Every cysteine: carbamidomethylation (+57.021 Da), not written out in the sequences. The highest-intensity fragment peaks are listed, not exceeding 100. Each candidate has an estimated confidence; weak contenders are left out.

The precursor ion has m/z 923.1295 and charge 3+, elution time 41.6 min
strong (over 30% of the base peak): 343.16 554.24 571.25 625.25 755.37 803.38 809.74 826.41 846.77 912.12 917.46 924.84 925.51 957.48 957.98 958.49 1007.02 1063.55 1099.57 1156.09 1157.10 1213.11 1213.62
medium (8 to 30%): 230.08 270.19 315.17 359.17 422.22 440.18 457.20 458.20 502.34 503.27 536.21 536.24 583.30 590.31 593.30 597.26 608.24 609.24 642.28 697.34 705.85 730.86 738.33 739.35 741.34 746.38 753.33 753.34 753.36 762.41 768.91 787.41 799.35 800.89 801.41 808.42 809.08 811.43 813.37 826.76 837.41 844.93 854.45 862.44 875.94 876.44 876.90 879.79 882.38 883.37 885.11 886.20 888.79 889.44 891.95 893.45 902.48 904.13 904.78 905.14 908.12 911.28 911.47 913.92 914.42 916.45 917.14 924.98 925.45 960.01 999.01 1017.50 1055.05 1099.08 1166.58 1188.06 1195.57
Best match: GGDLNNAIVYVDKEISESTMENLKK
P(correct): 99%
Monoisotopic mass: 2766.3746 Da; Precursor error: -2.9 ppm; Explained intensity: 44%; Bond coverage: 16 of 24; Precursor neutral mass: 2766.367 Da
Annotated peaks:
b3+ 230.08
b4+ 343.16
b5-NH3+ 440.18
b5+ 457.20
y4+ 502.34
b6+ 571.25
b7-NH3+ 625.25
b7+ 642.28
b8-NH3+ 738.33
b8+ 755.37
y6+ 762.41
y13++ 768.91
b15++ 801.41
y14++ 826.41
b9-NH3+ 837.41
b16++ 844.93
b9+ 854.45
y15++ 875.94
y15++ 13C 876.44
y23+++ 885.11
y24+++ 904.13
prec-H2O+++ 917.14
prec-NH3+++ 917.46
y16++ 957.48
y16++ 13C 957.98
y17++ 1007.02
b10+ 1017.50
y18-NH3++ 1055.05
y18++ 1063.55
y19++ 1099.08
y20++ 1156.09
y10+ 1166.58
y21++ 1213.11
y21++ 13C 1213.62

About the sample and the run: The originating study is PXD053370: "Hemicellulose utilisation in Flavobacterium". The specimen is from Flavobacterium sp. F52. Sample conditions: material: whole cells; medium: minimal A medium with glucose. enzyme=trypsin. Spectrometer: Orbitrap Fusion.